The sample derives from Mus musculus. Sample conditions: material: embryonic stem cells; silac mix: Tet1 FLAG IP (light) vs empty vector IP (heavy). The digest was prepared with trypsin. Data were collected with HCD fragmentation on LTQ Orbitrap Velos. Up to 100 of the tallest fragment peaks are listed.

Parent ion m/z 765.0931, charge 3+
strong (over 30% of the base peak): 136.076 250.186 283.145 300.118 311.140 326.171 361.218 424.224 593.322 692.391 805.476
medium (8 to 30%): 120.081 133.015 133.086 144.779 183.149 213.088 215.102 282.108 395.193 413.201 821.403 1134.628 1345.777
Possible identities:
  YFILPDSLPLDTLLVDVEPK(+6) (prob. 0.90)
Backbone bonds with an ion: 7 of 19
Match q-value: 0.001
Taxon: Mus musculus
Labelled peaks: 120.081 -> imm F; 136.076 -> imm Y; 213.088 -> int. PD; 215.102 -> int. VD; 250.186 -> y2; 282.108 -> int. PDS-H2O; 283.145 -> a2; 300.118 -> int. PDS; 311.140 -> b2; 326.171 -> int. LPD; 361.218 -> y3-H2O; 413.201 -> int. LPDS; 424.224 -> b3; 593.322 -> y5; 692.391 -> y6; 805.476 -> y7; 1134.628 -> y10